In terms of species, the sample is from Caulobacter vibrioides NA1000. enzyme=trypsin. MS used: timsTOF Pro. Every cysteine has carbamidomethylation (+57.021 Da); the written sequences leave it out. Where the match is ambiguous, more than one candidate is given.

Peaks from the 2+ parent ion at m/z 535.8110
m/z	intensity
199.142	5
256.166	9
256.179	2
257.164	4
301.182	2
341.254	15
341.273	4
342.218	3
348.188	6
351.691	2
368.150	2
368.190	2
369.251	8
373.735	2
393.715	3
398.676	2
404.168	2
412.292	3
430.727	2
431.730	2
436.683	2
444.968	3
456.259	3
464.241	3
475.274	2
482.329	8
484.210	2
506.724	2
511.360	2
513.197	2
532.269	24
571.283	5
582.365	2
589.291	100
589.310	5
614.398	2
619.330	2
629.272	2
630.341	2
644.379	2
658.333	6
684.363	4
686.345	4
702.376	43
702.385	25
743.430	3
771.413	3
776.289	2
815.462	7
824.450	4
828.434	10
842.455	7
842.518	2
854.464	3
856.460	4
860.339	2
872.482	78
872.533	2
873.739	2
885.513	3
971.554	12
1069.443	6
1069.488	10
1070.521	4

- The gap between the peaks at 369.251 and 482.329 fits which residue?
  That is a gap of 113.078, so it matches leucine or isoleucine (L/I) (residue mass 113.084).

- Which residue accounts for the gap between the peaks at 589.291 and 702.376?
  The gap equals 113.085 and corresponds to leucine or isoleucine (L/I), which has a residue mass of 113.084.

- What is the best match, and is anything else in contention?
  VVGLIGPSGSGK - 99%

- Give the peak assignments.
  199.142 is b2; 256.166 is b3; 341.254 is a4; 348.188 is y4; 351.691 is y8^2+; 369.251 is b4; 482.329 is b5; 532.269 is y6; 571.283 is y7-H2O; 589.291 is y7; 684.363 is y8-H2O; 702.376 is y8; 815.462 is y9; 854.464 is y10-H2O; 872.482 is y10; 971.554 is y11

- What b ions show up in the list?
  b2, b3, b4 and b5.

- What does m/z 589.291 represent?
  The peak at m/z 589.291 comes from y7, that is, the last 7 residues (GPSGSGK), charge 1+.

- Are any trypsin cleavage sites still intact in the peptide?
  None.

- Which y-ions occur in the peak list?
  y4, y6, y7, y8, y9, y10 and y11.